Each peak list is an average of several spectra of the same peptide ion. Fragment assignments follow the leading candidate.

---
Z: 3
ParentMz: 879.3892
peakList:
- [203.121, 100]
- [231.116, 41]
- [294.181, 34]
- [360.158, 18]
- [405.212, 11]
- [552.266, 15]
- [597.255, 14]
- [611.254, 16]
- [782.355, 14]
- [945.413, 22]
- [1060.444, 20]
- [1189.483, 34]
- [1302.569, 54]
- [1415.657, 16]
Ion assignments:
m/z 203.121: a2+
m/z 1302.569: y10+
m/z 231.116: b2+
m/z 294.181: y2+
m/z 1189.483: y9+
m/z 945.413: y7+
m/z 1060.444: y8+
m/z 360.158: b3+
m/z 1415.657: y11+
m/z 611.254: b10++
m/z 552.266: y4+
m/z 782.355: y6+
m/z 405.212: y3-H2O+
Candidates:
#1 MVEM[+15.9949]GKYDNHLLEDYTEEEFK (0.98)
PTMs: oxidation on M4
Calculated mass: 2635.1458 Da
Cleavages seen: 10 of 20
Protein match: Ribonucleoside-diphosphate reductase 1 subunit alpha (nrdA, P00452)
Species: Escherichia coli
Order not fixed by the main ion series: M1-V2, M4-H10, T16-E17, F20-K21

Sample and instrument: Organism: Escherichia coli. The peptide ions were fragmented by HCD.